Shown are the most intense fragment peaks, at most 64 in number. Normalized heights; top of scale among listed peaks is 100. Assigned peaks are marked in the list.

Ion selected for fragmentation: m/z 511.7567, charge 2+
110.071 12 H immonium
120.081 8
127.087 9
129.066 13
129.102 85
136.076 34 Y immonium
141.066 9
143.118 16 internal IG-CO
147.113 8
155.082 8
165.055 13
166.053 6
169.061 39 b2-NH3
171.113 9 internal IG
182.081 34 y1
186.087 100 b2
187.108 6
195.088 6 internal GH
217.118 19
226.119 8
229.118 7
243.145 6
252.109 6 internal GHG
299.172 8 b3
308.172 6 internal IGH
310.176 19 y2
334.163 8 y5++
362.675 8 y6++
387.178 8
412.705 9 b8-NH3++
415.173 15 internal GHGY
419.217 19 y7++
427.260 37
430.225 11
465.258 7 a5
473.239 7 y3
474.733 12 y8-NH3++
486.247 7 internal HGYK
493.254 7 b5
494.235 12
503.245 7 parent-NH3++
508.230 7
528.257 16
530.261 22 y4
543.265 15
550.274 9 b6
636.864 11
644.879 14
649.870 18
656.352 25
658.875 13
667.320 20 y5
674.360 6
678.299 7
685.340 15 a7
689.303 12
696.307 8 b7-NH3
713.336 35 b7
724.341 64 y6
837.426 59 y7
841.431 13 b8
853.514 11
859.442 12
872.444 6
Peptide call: GQIGHGYKY
Estimated confidence: very strong
Calculated monoisotopic mass: 1021.4981 Da | Error: +0.7 ppm | Bond coverage: 7 of 8 | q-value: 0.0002 | From protein: Short/branched chain specific acyl-CoA dehydrogenase, mitochondrial (ACADSB, P45954)

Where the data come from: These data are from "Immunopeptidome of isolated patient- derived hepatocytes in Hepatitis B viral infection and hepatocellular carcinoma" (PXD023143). Origin (species): Homo sapiens. The sample: extract: HLA-I bound peptides (immunoprecipitation). No protease was used to prepare these peptides. MS2 spectra: HCD, acquired on Orbitrap Fusion Lumos.